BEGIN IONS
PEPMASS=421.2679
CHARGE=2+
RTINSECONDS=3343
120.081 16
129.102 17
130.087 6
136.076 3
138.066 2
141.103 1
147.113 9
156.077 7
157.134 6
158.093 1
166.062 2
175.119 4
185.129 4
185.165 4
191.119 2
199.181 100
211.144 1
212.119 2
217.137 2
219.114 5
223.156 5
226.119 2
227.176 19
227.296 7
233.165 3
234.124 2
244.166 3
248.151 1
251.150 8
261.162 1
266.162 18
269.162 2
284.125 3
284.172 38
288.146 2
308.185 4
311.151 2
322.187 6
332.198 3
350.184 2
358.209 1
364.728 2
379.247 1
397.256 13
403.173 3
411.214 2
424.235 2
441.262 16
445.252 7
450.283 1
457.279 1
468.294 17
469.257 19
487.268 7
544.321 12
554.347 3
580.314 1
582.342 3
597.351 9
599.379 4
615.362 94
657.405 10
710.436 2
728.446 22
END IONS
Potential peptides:
1. LIFALHK (very high, 99%)
Modifications: none; Calculated mass: 840.5222 Da; Matched intensity: 77%; Order taken from the database: none
Ion assignments: 147.113 [y_1], 284.172 [y_2], 397.256 [y_3], 468.294 [y_4], 615.362 [y_5], 308.185 [y_5^2], 728.446 [y_6], 364.728 [y_6^2], 227.176 [b_2], 129.102 [y_1-18], 130.087 [y_1-17], 266.162 [y_2-18], 379.247 [y_3-18], 450.283 [y_4-18], 199.181 [a_2], 157.134 [internal-AL-28], 185.129 [internal-AL], 191.119 [internal-FA-28], 219.114 [internal-FA], 223.156 [internal-LH-28], 233.165 [internal-IF-28], 251.150 [internal-LH], 261.162 [internal-IF], 322.187 [internal-ALH], 332.198 [internal-IFA], 469.257 [internal-FALH], 120.081 [imm. F]

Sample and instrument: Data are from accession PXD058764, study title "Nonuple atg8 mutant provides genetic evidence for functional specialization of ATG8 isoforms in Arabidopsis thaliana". The sample is from Arabidopsis thaliana. The sample: strain: Col-0; material: seedlings, 7-day-old; extract: streptavidin pull-down of biotinylated proteins, on-bead trypsin digest. The peptides come from proteins digested with trypsin. Acquisition: HCD on Orbitrap Exploris 480.